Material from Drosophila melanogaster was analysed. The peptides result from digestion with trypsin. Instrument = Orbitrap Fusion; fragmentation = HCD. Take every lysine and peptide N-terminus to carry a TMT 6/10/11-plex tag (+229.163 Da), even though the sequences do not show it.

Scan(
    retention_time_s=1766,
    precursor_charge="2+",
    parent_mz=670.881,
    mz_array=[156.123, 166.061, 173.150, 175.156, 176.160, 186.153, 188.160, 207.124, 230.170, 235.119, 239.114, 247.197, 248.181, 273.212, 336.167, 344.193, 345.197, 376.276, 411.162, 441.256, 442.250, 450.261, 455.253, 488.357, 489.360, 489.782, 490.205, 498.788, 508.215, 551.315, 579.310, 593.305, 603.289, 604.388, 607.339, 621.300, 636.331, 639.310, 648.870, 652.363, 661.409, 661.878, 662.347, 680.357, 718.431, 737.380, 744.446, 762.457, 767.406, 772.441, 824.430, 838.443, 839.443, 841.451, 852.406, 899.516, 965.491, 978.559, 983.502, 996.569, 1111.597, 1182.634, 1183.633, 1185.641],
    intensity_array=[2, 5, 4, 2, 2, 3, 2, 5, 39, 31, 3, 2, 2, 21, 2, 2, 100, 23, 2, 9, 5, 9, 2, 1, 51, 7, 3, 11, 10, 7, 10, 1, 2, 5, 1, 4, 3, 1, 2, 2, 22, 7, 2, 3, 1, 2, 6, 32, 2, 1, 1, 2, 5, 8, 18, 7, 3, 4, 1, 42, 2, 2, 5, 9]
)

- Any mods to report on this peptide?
  None to report.

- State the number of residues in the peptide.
  Peptide length = 8 residues.

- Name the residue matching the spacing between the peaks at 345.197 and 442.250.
  A gap of 97.053 fits proline (P), residue mass 97.053.

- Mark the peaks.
  376.276 y1, 489.360 y2, 604.388 y3, 661.409 y4, 762.457 y5, 899.516 y6, 450.261 y6^2, 996.569 y7, 498.788 y7^2, 345.197 b1, 442.250 b2, 579.310 b3, 680.357 b4, 737.380 b5, 852.406 b6, 965.491 b7, 744.446 y5-18, 441.256 y6-18^2, 978.559 y7-18, 489.782 y7-18^2, 662.347 b4-18, 551.315 a3, 652.363 a4, 661.878 precursor-18^2, 207.124 int PH-28, 235.119 int PH, 239.114 int HT, 336.167 int PHT, 411.162 int HTGD, 508.215 int PHTGD, 621.300 int PHTGDI, 230.170 tag ion

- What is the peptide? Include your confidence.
  DPHTGDIK (confident)